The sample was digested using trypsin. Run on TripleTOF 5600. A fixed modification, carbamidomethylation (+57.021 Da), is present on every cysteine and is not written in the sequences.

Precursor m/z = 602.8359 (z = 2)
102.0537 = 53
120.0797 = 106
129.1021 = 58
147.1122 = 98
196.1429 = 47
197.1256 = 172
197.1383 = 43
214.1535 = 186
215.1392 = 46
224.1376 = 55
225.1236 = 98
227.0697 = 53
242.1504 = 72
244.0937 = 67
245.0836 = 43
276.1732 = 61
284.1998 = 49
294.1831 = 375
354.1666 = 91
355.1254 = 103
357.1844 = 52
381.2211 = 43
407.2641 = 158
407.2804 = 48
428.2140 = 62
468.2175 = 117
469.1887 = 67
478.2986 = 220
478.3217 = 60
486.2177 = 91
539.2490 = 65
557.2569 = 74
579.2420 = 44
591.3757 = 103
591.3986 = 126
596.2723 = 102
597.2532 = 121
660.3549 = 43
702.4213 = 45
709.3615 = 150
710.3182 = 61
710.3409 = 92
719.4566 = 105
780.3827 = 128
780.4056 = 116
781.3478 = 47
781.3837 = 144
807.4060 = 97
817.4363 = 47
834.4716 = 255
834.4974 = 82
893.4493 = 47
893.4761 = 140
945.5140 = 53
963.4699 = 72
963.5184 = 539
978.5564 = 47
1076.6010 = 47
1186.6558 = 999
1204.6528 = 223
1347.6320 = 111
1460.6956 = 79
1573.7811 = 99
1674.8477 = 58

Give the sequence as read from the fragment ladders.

The neutral mass calculated from the precursor m/z 602.8359 and charge 2+ is 1203.657 Da.

The y ladder begins at 19.018 (water plus a proton) and is read from the C-terminus:
y1 147.1122: +128.0944 = K
y2 294.1831: +147.0709 = F
y3 407.2641: +113.0810 = L/I
y4 478.2986: +71.0345 = A
y5 591.3757: +113.0771 = L/I
y7 834.4716: +243.0959 = a mass that would fit D + Q, or E + N, or G + W
y8 963.5184: +129.0468 = E
y9 1076.6010: +113.0826 = L/I
From the end of the y ladder to the whole peptide (MH+): 128.06 = Q

Stepping through the b ions from the N-terminus, beginning from a proton (1.007):
b2 242.1504: +241.1431 = a mass that would fit L/I + Q
b4 486.2177: +244.0673 = a mass that would fit D + E

The complement of y 834.4716 lies 115.02 from b 486.2177: D
The complement of y 591.3757 lies 128.08 from b 486.2177: Q

This spectrum was matched to QLEDQLAIFK, which has a computed mass of 1203.650 Da. Caveat: nothing in these steps tells L from I.

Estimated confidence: 0.99
Assignments: [(102.0537, "imm(E)"), (120.0797, "imm(F)"), (129.1021, "y1-H2O"), (147.1122, "y1"), (214.1535, "a2"), (224.1376, "b2-H2O"), (225.1236, "b2-NH3"), (242.1504, "b2"), (244.0937, "int(DQ)"), (276.1732, "y2-H2O"), (294.1831, "y2"), (354.1666, "b3-NH3"), (407.2641, "y3"), (428.2140, "int(DQLA)"), (468.2175, "b4-H2O"), (469.1887, "b4-NH3"), (478.2986, "y4"), (486.2177, "b4"), (591.3757, "y5"), (596.2723, "b5-H2O"), (597.2532, "b5-NH3"), (702.4213, "y6-NH3"), (709.3615, "b6-H2O"), (710.3409, "b6-NH3"), (719.4566, "y6"), (780.3827, "b7-H2O"), (781.3837, "b7-NH3"), (817.4363, "y7-NH3"), (834.4716, "y7"), (893.4761, "b8-H2O"), (945.5140, "y8-H2O"), (963.5184, "y8"), (1076.6010, "y9"), (1204.6528, "precursor")]